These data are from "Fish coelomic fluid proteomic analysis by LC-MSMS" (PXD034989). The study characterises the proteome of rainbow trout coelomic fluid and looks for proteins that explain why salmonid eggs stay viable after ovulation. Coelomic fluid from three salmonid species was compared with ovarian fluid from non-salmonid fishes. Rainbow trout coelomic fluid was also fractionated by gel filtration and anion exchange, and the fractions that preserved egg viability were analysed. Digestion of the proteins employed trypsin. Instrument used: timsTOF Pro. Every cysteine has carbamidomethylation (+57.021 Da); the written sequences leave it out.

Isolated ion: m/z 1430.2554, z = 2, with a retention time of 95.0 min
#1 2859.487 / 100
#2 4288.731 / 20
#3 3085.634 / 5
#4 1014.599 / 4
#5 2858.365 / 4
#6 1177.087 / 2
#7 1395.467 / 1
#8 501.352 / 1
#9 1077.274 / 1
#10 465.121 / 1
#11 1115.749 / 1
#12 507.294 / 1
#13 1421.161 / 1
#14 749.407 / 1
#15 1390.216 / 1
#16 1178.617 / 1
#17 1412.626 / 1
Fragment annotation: 1014.60 y10, 1177.09 y23^2, 507.29 b4, 2859.49 parent
First choice: IFFVPLAGGTPEEMEQVPGSTTAIVLR (low)